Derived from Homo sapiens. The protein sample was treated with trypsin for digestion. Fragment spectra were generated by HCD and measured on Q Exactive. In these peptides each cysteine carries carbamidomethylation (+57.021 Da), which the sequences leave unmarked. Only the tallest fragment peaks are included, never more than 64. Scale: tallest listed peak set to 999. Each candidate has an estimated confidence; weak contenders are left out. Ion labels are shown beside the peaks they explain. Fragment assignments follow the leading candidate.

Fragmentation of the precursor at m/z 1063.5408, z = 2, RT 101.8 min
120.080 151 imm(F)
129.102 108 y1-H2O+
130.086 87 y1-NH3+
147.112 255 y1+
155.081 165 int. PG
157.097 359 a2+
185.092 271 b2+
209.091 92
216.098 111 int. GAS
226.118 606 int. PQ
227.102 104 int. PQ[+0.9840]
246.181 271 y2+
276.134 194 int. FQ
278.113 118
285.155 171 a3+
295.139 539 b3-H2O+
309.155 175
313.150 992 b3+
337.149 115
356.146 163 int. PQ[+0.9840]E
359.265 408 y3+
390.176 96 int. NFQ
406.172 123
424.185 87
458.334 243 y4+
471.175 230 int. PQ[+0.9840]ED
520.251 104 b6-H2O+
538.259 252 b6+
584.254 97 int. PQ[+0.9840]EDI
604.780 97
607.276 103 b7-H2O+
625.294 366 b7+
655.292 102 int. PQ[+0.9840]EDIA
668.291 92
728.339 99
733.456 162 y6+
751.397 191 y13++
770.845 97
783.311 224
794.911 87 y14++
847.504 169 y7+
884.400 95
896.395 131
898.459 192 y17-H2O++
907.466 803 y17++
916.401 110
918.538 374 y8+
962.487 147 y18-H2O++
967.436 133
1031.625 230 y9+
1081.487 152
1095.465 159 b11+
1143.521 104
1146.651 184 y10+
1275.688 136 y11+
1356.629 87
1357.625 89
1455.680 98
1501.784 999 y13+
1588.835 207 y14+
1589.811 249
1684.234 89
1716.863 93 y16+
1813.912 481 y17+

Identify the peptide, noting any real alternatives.
SPQPGASPQ[+0.9840]EDIANFQVLVK [fairly high, 95%]

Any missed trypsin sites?
None.